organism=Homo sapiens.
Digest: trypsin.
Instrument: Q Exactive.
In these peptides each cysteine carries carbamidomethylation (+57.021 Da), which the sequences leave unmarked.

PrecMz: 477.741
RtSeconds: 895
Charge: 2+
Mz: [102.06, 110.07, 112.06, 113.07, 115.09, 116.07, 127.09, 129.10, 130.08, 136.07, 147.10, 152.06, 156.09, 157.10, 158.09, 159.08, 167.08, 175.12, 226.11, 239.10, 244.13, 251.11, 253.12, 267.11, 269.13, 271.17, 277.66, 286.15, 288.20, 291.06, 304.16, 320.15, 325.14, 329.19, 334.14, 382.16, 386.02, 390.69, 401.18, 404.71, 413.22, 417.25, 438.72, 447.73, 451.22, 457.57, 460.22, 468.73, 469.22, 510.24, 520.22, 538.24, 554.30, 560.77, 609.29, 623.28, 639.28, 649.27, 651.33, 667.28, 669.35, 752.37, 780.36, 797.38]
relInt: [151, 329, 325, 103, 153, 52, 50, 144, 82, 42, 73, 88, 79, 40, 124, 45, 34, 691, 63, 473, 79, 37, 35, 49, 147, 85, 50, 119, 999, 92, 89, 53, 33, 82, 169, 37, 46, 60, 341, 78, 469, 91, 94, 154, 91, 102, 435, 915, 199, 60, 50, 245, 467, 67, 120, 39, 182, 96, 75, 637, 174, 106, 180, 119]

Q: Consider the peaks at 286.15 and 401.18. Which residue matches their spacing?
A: The residue matching the gap of 115.03 is aspartate (D), residue mass 115.03.

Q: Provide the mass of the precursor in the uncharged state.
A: Take the m/z, subtract 1.00728, multiply what remains by 2, and you get 953.467 Da.

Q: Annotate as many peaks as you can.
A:
m/z 175.12: y1
m/z 288.20: y2
m/z 417.25: y3
m/z 554.30: y4
m/z 277.66: y4(2+)
m/z 413.22: y6(2+)
m/z 286.15: b2
m/z 401.18: b3
m/z 538.24: b4
m/z 667.28: b5
m/z 334.14: b5(2+)
m/z 780.36: b6
m/z 390.69: b6(2+)
m/z 158.09: y1-NH3
m/z 271.17: y2-NH3
m/z 651.33: y5-H2O
m/z 404.71: y6-NH3(2+)
m/z 269.13: b2-NH3
m/z 649.27: b5-H2O
m/z 325.14: b5-H2O(2+)
m/z 102.06: a1
m/z 510.24: a4
m/z 639.28: a5
m/z 752.37: a6
m/z 468.73: precursor-H2O(2+)
m/z 469.22: precursor-NH3(2+)
m/z 267.11: int. HE
m/z 110.07: imm H

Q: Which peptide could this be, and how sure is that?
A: ERDHELR (0.99)

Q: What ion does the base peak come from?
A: It is y2 at m/z 288.20: the last 2 residues (LR), charge 1+.